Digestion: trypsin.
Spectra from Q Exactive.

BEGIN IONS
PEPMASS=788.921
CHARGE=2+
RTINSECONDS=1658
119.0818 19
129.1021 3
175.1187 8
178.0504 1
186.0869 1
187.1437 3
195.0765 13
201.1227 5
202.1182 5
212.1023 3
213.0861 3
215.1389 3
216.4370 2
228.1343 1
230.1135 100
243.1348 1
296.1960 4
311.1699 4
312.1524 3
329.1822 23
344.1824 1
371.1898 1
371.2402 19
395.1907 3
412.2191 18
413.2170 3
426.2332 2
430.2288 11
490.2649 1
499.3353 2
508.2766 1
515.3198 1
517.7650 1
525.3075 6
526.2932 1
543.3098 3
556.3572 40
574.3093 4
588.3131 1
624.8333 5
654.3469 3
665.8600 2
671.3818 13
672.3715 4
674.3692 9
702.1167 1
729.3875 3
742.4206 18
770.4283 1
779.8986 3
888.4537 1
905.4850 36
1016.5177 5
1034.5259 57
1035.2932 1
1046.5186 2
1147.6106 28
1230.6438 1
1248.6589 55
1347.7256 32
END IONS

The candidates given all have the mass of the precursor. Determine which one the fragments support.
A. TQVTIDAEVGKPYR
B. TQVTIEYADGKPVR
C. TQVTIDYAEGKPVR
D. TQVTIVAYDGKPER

B

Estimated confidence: 99%
Fragment annotation: 175.12 is y1, 371.24 is y3, 499.34 is y4, 556.36 is y5, 671.38 is y6, 742.42 is y7, 905.49 is y8, 1034.53 is y9, 517.77 is y9 2+, 1147.61 is y10, 574.31 is y10 2+, 1248.66 is y11, 624.83 is y11 2+, 1347.73 is y12, 674.37 is y12 2+, 230.11 is b2, 329.18 is b3, 430.23 is b4, 543.31 is b5, 1016.52 is y9-H2O, 1230.64 is y11-H2O, 665.86 is y12-NH3 2+, 729.39 is y13-H2O 2+, 212.10 is b2-H2O, 213.09 is b2-NH3, 311.17 is b3-H2O, 312.15 is b3-NH3, 412.22 is b4-H2O, 525.31 is b5-H2O, 654.35 is b6-H2O, 888.45 is b8-H2O, 202.12 is a2, 515.32 is a5, 187.14 is TI-CO internal, 201.12 is VT internal, 215.14 is TI internal, 228.13 is QV internal, 243.13 is IE internal, 344.18 is TIE internal